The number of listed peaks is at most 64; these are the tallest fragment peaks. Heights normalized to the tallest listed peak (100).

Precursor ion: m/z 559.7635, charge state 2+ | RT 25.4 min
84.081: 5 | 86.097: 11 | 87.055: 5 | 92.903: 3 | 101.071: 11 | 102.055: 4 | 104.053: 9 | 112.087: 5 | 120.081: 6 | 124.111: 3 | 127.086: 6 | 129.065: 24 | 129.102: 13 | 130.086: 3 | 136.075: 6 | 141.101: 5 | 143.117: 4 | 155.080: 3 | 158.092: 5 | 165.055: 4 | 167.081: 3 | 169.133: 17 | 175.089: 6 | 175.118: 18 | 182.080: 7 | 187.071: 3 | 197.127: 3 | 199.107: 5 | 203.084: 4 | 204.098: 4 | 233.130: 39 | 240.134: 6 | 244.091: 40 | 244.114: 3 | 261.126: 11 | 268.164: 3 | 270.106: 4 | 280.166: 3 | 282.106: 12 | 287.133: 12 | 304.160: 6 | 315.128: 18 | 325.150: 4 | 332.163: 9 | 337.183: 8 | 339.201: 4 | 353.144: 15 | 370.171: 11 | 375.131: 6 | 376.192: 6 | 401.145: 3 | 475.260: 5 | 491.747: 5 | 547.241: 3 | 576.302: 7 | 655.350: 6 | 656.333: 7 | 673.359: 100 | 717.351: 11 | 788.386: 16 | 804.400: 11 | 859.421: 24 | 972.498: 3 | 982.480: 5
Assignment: GADAMPTVSNR (very strong, 99%)
Modifications: none | Elemental formula: C44H75N15O17S | Precursor error: -5.5 ppm | Bond coverage: 8 of 10 | Source protein: Organic solvent tolerance-like N-terminal domain-containing protein (NITMOv2_1236, A0A0K2G9X0) | Protein's organism: Nitrospira moscoviensis | Observed mass: 1117.512 Da
Labelled peaks: 175.12 is y1+, 376.19 is y3+, 475.26 is y4+, 576.30 is y5+, 673.36 is y6+, 337.18 is y6++, 804.40 is y7+, 129.07 is b2+, 244.09 is b3+, 315.13 is b4+, 158.09 is y1-NH3+, 655.35 is y6-H2O+, 656.33 is y6-NH3+, 101.07 is a2+, 287.13 is a4+, 175.09 is int(AM-CO), 187.07 is int(AD), 199.11 is int(PT), 203.08 is int(AM), 87.06 is immonium N, 104.05 is immonium M, 112.09 is immonium R-NH3
Probably mixed in: M[Oxidation]IAAGLNEER (2+, m/z 560.28): 261.13 is b2+, 304.16 is y2+, 332.16 is b3+, 547.24 is y4+, 717.35 is y6+, 788.39 is y7+, 859.42 is y8+

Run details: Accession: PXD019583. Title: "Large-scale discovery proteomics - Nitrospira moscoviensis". Species sampled: Nitrospira moscoviensis. Proteolysis: trypsin. Acquisition instrument: Q Exactive.